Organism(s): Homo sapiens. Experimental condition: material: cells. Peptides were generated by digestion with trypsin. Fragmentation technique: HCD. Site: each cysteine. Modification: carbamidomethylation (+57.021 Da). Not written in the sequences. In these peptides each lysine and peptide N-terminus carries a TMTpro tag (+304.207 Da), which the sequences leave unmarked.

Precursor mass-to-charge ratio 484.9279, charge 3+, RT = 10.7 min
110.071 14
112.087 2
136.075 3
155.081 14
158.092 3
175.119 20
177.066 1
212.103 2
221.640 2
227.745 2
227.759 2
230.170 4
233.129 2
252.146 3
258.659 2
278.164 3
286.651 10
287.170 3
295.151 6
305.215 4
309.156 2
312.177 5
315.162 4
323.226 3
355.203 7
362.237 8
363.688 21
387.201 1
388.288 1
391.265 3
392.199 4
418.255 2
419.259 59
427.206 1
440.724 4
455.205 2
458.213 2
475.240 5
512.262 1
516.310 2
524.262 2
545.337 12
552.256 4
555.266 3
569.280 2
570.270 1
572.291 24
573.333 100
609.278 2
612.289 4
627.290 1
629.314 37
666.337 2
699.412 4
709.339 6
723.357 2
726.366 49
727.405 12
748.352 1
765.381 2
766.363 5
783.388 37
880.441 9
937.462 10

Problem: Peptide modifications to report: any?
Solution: No, nothing to report.

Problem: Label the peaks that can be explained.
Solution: {"175.12": "y1 +R", "312.18": "y2 +H", "475.24": "y3 +Y", "572.29": "y4 +P", "286.65": "y4 2+", "629.31": "y5 +G", "315.16": "y5 2+", "726.37": "y6 +P", "363.69": "y6 2+", "783.39": "y7 +G", "392.20": "y7 2+", "880.44": "y8 +P", "440.72": "y8 2+", "937.46": "y9 +G", "362.24": "b1 +G", "419.26": "b2 +G", "516.31": "b3 +P", "573.33": "b4 +G", "727.41": "b6 +PG", "158.09": "y1-NH3", "295.15": "y2-NH3", "458.21": "y3-NH3", "555.27": "y4-NH3", "612.29": "y5-NH3", "709.34": "y6-NH3", "766.36": "y7-NH3", "391.27": "a2", "545.34": "a4", "699.41": "a6", "155.08": "int(GP)", "212.10": "int(GPG)", "309.16": "int(GPGP)", "455.21": "int(GPYH)", "552.26": "int(PGPYH)", "110.07": "H immonium", "112.09": "R-NH3 immonium", "136.08": "Y immonium", "305.22": "intact tag"}

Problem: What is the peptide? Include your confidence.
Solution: GGPGPGPGPYHR
Match confidence: confident, 99%